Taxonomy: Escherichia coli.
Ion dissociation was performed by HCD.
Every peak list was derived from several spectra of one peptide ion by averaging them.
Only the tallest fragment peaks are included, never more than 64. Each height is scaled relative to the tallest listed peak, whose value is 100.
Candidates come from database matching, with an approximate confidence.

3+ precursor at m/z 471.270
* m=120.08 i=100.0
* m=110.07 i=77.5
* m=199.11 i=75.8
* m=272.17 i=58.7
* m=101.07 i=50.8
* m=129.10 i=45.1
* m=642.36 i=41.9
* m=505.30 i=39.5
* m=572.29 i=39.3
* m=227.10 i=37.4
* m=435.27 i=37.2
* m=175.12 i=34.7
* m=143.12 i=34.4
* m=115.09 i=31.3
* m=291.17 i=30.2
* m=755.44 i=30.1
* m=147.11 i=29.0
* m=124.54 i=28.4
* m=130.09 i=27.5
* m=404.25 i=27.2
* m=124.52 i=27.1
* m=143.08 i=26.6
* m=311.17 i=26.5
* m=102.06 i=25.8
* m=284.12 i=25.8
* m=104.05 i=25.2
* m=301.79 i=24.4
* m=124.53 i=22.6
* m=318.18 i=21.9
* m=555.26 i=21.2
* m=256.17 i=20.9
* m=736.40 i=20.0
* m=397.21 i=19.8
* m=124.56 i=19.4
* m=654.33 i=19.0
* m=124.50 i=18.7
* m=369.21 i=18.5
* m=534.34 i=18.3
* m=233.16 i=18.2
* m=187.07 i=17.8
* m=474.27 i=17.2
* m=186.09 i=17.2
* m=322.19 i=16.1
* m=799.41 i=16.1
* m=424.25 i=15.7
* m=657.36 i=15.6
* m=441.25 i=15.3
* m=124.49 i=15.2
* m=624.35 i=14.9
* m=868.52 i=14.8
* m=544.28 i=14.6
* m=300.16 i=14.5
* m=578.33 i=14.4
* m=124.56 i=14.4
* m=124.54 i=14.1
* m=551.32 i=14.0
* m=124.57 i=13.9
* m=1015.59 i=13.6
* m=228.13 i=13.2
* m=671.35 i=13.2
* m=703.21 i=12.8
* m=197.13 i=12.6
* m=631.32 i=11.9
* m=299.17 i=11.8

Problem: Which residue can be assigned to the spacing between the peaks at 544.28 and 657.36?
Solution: The interval measures 113.08 and matches leucine or isoleucine (L/I), residue mass 113.08.

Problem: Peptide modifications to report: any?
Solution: No, there is none to report.

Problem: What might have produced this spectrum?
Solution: PEGIFLLHTIGSK
Confidence: 99%

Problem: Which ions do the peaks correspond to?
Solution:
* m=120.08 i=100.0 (F immonium)
* m=110.07 i=77.5 (H immonium)
* m=199.11 i=75.8 (a2+)
* m=272.17 i=58.7 (?)
* m=101.07 i=50.8 (?)
* m=129.10 i=45.1 (y1-H2O+)
* m=642.36 i=41.9 (y6+)
* m=505.30 i=39.5 (y5+)
* m=572.29 i=39.3 (?)
* m=227.10 i=37.4 (b2+)
* m=435.27 i=37.2 (?)
* m=175.12 i=34.7 (?)
* m=143.12 i=34.4 (?)
* m=115.09 i=31.3 (?)
* m=291.17 i=30.2 (y3+)
* m=755.44 i=30.1 (y7+)
* m=147.11 i=29.0 (y1+)
* m=124.54 i=28.4 (?)
* m=130.09 i=27.5 (y1-NH3+)
* m=404.25 i=27.2 (y4+)
* m=124.52 i=27.1 (?)
* m=143.08 i=26.6 (?)
* m=311.17 i=26.5 (?)
* m=102.06 i=25.8 (E immonium)
* m=284.12 i=25.8 (b3+)
* m=104.05 i=25.2 (?)
* m=301.79 i=24.4 (?)
* m=124.53 i=22.6 (?)
* m=318.18 i=21.9 (internal GIF)
* m=555.26 i=21.2 (?)
* m=256.17 i=20.9 (?)
* m=736.40 i=20.0 (?)
* m=397.21 i=19.8 (b4+)
* m=124.56 i=19.4 (?)
* m=654.33 i=19.0 (?)
* m=124.50 i=18.7 (?)
* m=369.21 i=18.5 (a4+)
* m=534.34 i=18.3 (?)
* m=233.16 i=18.2 (?)
* m=187.07 i=17.8 (?)
* m=474.27 i=17.2 (?)
* m=186.09 i=17.2 (?)
* m=322.19 i=16.1 (?)
* m=799.41 i=16.1 (?)
* m=424.25 i=15.7 (?)
* m=657.36 i=15.6 (b6+)
* m=441.25 i=15.3 (?)
* m=124.49 i=15.2 (?)
* m=624.35 i=14.9 (y6-H2O+)
* m=868.52 i=14.8 (y8+)
* m=544.28 i=14.6 (b5+)
* m=300.16 i=14.5 (internal EGI)
* m=578.33 i=14.4 (?)
* m=124.56 i=14.4 (?)
* m=124.54 i=14.1 (?)
* m=551.32 i=14.0 (?)
* m=124.57 i=13.9 (?)
* m=1015.59 i=13.6 (y9+)
* m=228.13 i=13.2 (?)
* m=671.35 i=13.2 (?)
* m=703.21 i=12.8 (?)
* m=197.13 i=12.6 (?)
* m=631.32 i=11.9 (?)
* m=299.17 i=11.8 (?)

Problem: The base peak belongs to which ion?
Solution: The ion F immonium gives the peak at m/z 120.08; it corresponds to the immonium ion of phenylalanine.

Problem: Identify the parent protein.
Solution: Cyclopropane-fatty-acyl-phospholipid synthase (cfa, P0A9H7), residues 259 to 271.

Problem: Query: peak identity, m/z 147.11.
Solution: What appears at m/z 147.11 is y1+, namely the last residue (K), charge 1+.

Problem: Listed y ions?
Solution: y1, y3, y4, y5, y6, y7, y8 and y9.